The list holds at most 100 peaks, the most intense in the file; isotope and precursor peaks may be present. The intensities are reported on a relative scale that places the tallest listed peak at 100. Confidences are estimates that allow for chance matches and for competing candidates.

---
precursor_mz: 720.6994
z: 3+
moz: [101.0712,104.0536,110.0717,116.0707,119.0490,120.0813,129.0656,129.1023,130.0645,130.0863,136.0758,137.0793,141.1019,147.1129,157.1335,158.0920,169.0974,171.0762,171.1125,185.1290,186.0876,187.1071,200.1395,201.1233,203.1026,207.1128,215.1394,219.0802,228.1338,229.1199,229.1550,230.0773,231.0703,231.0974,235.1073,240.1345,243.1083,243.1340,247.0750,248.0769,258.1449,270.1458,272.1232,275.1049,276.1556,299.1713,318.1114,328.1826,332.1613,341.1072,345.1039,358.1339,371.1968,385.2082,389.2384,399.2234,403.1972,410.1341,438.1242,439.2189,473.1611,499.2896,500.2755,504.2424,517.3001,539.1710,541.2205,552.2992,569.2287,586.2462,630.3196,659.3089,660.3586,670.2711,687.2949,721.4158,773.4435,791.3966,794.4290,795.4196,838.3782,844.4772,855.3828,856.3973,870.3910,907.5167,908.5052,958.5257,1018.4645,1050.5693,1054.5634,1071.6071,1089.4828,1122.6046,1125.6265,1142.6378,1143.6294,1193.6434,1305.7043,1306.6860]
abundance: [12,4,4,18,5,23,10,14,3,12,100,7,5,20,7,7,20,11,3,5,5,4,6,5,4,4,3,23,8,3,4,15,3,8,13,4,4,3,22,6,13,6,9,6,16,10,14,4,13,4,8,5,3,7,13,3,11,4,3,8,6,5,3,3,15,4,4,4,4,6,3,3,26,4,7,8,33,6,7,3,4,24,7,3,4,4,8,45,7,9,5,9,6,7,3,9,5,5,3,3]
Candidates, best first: {"GANDDITPAYALNALE[Methyl]QIEK": 0.90}
Mods: methylation on E16; Molecular formula: C94H150N24O34; Theoretical neutral mass: 2159.0746 Da; Precursor error: +0.8 ppm; Precursor neutral mass: 2159.076 Da; Residues whose order the peaks leave open: G1-A2, P8-A9
Labelled peaks: 136.0758 Imm-Y, 958.5257 y8, 773.4435 y6, 660.3586 y5, 844.4772 y7, 147.1129 y1, 169.0974 int. PA, 276.1556 y2, 517.3001 y4, 230.0773 int. ND, 129.1023 y1-H2O, 332.1613 int. PAY, 258.1449 y2-H2O, 235.1073 int. AY, 389.2384 y3, 101.0712 a2, 130.0863 y1-NH3, 403.1972 int. PAYA, 129.0656 b2, 299.1713 int. ALN, 1142.6378 y10, 1071.6071 y9, 272.1232 int. E[Methyl]Q, 228.1338 int. LN, 345.1039 int. NDD, 687.2949 b7, 157.1335 int. AL-CO, 855.3828 b9, 385.2082 int. LE[Methyl]Q, 158.0920 int. AN-CO, 137.0793 Imm-Y 13C, 473.1611 b5, 270.1458 int. TPA, 586.2462 b6, 1089.4828 b11, 200.1395 int. LN-CO, 185.1290 int. AL, 186.0876 int. AN, 499.2896 y4-H2O, 358.1339 b4, 141.1019 int. PA-CO, 201.1233 int. DI-CO, 207.1128 int. AY-CO, 243.1083 b3, 670.2711 b7-NH3, 341.1072 b4-NH3, 215.1394 int. IT, 1305.7043 y11, 243.1340 int. IE, 500.2755 y4-NH3, 1125.6265 y10-NH3, 229.1199 int. DI, 630.3196 int. PAYALN

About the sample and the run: Sampled organism(s): Bacillus subtilis subsp. subtilis str. 168. Sample conditions: strain: 168. The proteins underwent trypsin digestion. Measured on Q Exactive.